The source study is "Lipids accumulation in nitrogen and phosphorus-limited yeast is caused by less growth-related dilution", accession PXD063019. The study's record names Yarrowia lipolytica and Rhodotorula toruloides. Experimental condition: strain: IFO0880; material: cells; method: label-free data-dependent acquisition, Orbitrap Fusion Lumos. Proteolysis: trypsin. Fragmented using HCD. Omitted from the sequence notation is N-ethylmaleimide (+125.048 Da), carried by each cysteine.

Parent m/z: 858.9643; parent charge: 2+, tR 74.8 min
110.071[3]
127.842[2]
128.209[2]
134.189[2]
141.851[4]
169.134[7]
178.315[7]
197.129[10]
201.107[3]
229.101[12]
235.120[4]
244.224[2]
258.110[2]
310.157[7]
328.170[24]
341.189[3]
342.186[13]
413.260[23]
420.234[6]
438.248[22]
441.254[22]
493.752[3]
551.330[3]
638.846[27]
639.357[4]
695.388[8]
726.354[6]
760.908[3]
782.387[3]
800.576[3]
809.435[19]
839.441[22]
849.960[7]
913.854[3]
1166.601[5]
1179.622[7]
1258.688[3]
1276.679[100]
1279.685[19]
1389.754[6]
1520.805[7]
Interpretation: VPMIPSYIQHIPHGK (high, 99%)
Modified residues: none
Chemical formula: C80H125N21O19S
Error: -2.4 ppm
Bond coverage: 8 of 14
Order not shown by the fragments: S6-H10, H13-K15
Fragment assignments:
- y3, 341.189
- y4, 438.248
- y5, 551.330
- y10, 1179.622
- y11, 1276.679
- y11^2+, 638.846
- y12, 1389.754
- y12^2+, 695.388
- y13, 1520.805
- y13^2+, 760.908
- y14^2+, 809.435
- b2, 197.129
- b3, 328.170
- b4, 441.254
- b10, 1166.601
- b11, 1279.685
- y4-H2O, 420.234
- y11-H2O, 1258.688
- b3-H2O, 310.157
- a2, 169.134
- a4, 413.260
- precursor-H2O^2+, 849.960
- int PM-CO, 201.107
- int PM, 229.101
- int PH, 235.120
- int PMI, 342.186
- int PSYIQH, 726.354
- imm H, 110.071